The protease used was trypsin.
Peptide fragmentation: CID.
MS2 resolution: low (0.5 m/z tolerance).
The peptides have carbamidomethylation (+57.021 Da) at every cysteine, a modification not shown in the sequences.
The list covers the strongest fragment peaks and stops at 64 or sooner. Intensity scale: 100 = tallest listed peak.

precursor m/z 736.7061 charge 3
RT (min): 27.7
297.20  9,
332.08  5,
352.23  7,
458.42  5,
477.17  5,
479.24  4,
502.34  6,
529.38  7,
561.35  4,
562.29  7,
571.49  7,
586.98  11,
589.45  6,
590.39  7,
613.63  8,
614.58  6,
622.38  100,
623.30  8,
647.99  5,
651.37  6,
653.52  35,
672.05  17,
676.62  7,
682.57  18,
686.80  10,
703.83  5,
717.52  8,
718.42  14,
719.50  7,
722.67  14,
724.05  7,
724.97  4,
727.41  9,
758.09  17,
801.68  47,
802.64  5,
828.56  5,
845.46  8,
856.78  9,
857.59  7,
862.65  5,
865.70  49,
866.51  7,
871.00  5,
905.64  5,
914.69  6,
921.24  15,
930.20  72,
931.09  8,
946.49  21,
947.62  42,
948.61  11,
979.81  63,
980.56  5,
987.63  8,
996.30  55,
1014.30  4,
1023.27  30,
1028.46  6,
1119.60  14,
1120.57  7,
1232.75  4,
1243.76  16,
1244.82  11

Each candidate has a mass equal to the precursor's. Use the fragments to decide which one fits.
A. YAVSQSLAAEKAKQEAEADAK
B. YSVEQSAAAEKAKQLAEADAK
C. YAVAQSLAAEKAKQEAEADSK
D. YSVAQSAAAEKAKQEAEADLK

Chosen: B (YSVEQSAAAEKAKQLAEADAK). Matched ions (b and y): 4 for A, 16 for B, 3 for C and 6 for D.

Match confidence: secure
Annotated peaks: y18(2+) (930.20), y19(2+) (979.81), b19(2+) (996.30), y17(2+) (865.70), y16(2+) (801.68), y19(3+) (653.52), y20(2+) (1023.27), b13(2+) or y20(3+) (682.57), y15(2+) (758.09), y18-H2O(2+) (921.24), y14(2+) (722.67), y11(2+) (586.98), y13(2+) (686.80), y17-H2O(2+) or y17-NH3(2+) (856.78), y7 (717.52), y8 (845.46), y12(2+) (651.37), b3-H2O (332.08), b4 (479.24)